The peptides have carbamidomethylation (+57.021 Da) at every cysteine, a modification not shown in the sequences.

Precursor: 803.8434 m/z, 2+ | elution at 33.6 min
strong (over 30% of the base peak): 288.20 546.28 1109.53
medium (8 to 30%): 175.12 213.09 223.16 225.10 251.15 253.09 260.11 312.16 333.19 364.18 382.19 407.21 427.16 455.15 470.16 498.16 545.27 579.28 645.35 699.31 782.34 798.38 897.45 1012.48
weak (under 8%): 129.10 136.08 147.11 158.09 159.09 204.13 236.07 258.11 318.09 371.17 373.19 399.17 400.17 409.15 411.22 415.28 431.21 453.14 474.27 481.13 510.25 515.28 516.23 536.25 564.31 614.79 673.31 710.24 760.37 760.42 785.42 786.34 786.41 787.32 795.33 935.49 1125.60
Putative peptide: (carb)-SDDHPDVVYETMR [confident, 99%]
Mods: carbamylation on the N-terminus | Formula: C66H99N19O26S | Share of listed intensity explained: 33% | Source protein: DCC-interacting protein 13-alpha (APPL1, Q9UKG1) | Residues: 514-526 | Stretches of unproven order: S1-H4, T11-M12
Assignments: {"imm. Y": 136.08, "y1-NH3": 158.09, "y1": 175.12, "internal PDV": 312.16, "y3": 407.21, "internal PDVV": 411.22, "a4": 470.16, "b4": 498.16, "y4": 536.25, "y10-H2O++": 614.79, "y5": 699.31, "b6": 710.24, "precursor-NH3++": 795.33, "y6": 798.38, "y7": 897.45, "y8": 1012.48, "y9": 1109.53}

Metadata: The sample comes from Homo sapiens. Conditions of this sample: clinical group: histologically normal; time: adult; material: monocytes; extract: basic reversed-phase peptide fractionation; method: basic reversed-phase fractionation, LTQ Orbitrap Elite; fraction: 13. Digestion protease: trypsin. Fragmented by HCD.